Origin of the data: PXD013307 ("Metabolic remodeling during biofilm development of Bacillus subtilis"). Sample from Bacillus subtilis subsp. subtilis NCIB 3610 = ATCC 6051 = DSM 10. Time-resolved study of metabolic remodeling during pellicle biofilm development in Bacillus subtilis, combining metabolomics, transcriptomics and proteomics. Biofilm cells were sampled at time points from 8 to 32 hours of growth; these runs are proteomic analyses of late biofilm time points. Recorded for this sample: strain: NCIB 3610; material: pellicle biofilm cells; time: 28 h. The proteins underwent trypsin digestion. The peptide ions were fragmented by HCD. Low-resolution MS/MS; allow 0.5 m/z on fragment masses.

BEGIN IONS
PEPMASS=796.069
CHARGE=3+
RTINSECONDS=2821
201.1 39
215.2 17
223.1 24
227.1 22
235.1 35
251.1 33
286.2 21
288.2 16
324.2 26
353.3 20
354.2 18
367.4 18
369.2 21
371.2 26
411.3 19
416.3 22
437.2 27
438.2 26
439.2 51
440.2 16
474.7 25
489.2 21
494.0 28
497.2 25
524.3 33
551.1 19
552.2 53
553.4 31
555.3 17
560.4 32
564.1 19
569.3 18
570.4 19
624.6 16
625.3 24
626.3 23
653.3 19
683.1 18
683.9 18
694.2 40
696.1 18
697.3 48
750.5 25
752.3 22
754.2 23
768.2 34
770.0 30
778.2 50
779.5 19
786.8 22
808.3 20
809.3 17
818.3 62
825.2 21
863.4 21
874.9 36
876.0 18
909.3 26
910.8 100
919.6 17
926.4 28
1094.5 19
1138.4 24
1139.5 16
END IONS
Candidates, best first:
1. TVSTLHLPHFDQTTNMFIQR 0.99
Modifications: none | Elemental formula: C106H164N30O31S | Theoretical neutral mass: 2385.1899 Da | Explained intensity: 19% | Bonds covered: 8 of 19 | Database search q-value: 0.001 | Protein: Probable xanthine dehydrogenase subunit A (pucA, O32147) | Position in protein: 159-178
Peak labels:
| m/z | ion |
|---|---|
| 201.1 | b2 |
| 288.2 | b3 |
| 624.6 | b11++ |
| 694.2 | y5 |
| 752.3 | b7 |
| 808.3 | y6 |
| 818.3 | y13++ |
| 874.9 | y14++ |
| 909.3 | y7 |
| 1138.4 | y9 |
| 1139.5 | y9 13C |